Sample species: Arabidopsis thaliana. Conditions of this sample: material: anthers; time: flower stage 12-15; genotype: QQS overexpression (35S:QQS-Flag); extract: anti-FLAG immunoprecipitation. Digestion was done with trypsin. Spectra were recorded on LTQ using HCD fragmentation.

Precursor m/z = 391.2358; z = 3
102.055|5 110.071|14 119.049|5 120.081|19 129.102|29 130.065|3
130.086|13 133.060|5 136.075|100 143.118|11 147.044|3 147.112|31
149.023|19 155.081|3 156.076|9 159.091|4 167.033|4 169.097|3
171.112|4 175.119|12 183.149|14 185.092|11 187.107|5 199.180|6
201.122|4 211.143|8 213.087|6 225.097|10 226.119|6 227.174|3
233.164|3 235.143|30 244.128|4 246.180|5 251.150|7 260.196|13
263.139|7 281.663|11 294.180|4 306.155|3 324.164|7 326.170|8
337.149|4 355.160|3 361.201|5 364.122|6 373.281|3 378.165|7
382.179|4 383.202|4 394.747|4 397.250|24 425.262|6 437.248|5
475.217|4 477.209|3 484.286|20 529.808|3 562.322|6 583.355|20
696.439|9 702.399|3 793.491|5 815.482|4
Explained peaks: 102.06: E immonium; 129.10: y1-H2O; 130.09: y1-NH3; 147.11: y1; 201.12: a2; 260.20: y2; 373.28: y3; 529.81: y9^2; 702.40: y6; 815.48: y7
Best match: LDKLEEAIIK (fairly confident)
Modified residues: none
Mass error: -0.4 ppm
Explained intensity: 18%
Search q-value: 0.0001
Likely co-fragmented peptide: YVDPLVSHLK, 3+, precursor 390.89. Ions: 263.14: b2; 378.17: b3; 475.22: b4; 484.29: y4; 583.36: y5; 696.44: y6; 793.49: y7